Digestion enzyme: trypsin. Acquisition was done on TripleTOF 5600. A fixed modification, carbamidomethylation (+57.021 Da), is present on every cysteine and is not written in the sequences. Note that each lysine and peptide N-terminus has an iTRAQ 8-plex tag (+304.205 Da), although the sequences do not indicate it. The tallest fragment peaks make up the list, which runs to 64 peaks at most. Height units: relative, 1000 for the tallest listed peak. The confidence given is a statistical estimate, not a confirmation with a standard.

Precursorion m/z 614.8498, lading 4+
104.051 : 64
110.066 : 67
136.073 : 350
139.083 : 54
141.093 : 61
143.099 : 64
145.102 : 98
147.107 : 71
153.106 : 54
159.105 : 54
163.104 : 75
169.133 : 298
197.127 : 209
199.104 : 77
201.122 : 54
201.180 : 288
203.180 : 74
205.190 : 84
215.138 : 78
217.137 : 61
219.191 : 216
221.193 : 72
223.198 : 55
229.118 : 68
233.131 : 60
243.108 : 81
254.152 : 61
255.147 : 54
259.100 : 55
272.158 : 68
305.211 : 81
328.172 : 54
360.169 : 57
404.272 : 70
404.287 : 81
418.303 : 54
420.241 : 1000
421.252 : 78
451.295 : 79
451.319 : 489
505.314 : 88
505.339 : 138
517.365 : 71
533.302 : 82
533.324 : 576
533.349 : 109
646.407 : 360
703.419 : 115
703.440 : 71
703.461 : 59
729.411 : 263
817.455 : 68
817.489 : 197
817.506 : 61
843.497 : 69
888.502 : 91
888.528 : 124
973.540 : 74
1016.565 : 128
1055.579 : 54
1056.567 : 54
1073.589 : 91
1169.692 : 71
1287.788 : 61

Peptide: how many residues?
17 residues in total.

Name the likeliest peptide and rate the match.
DLIGNAQGLTPVMLDYK
Certainty: near certain, 99%
Competing matches: nothing close

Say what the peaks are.
104.05 is immonium M | 136.07 is immonium Y | 169.13 is int PV-CO | 197.13 is int PV | 201.12 is int LD-CO | 215.14 is int LT | 229.12 is int LD | 243.11 is int GNA | 254.15 is int GLT-H2O | 272.16 is int GLT | 305.21 is intact tag | 420.24 is b1 | 451.32 is y1 | 533.32 is b2 | 646.41 is b3 | 703.42 is b4 | 729.41 is y3 | 888.50 is b6 | 973.54 is y5 | 1016.57 is b7 | 1055.58 is b8-H2O | 1056.57 is b8-NH3 | 1073.59 is b8

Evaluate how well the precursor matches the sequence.
With a calculated m/z of 614.8474, the error comes to +3.9 ppm.

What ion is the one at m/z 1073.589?
At m/z 1073.589 the ion is b8, which denotes the first 8 residues (DLIGNAQG), charge 1+.

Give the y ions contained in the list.
y1, y3 and y5.